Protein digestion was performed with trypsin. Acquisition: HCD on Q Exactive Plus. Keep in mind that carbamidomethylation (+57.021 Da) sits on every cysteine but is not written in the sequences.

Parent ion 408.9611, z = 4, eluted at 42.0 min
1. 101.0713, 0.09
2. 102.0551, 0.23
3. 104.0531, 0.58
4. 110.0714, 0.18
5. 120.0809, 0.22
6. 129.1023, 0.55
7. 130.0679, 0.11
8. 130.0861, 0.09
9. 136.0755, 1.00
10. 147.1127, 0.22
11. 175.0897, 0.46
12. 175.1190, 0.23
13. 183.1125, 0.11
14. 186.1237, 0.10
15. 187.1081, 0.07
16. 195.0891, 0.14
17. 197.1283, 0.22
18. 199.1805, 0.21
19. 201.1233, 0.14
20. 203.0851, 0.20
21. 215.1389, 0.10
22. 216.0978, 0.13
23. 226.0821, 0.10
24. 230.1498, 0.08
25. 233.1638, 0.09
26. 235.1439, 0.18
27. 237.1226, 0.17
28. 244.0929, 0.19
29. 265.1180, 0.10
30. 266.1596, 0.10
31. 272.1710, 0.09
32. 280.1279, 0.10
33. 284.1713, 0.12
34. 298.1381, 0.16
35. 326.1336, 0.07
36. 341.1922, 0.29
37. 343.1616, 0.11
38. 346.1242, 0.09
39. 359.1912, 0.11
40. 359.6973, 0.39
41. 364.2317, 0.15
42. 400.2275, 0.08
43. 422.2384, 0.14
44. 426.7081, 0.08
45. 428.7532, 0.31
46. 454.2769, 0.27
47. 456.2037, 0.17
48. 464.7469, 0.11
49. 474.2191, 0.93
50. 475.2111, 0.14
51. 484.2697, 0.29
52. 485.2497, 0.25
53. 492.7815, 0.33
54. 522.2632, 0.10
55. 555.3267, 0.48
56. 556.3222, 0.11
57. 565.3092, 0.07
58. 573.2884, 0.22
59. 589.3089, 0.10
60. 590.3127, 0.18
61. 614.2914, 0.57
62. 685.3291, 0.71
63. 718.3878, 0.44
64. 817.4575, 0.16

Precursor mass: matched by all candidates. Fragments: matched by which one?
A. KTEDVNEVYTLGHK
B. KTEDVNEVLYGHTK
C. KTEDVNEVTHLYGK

A; KTEDVNEVYTLGHK. Series b and y, matched ions: 12 for A, 8 for B and 8 for C.

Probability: 99%
Annotation: imm Y at 136.0755; b_4 at 474.2191; y_1-H2O at 129.1023; y_5 at 555.3267; y_6 at 718.3878; y_6(2+) at 359.6973; y_3 at 341.1922; y_4 at 454.2769; imm E at 102.0551; y_1 at 147.1127; b_5 at 573.2884; imm H at 110.0714; b_4-H2O at 456.2037; y_7 at 817.4575; y_2 at 284.1713; b_3 at 359.1912; int VNE at 343.1616; y_8-H2O(2+) at 464.7469; y_2-H2O at 266.1596; y_9-NH3(2+) at 522.2632; int TED at 346.1242; y_1-NH3 at 130.0861; b_2 at 230.1498; y_7-H2O(2+) at 400.2275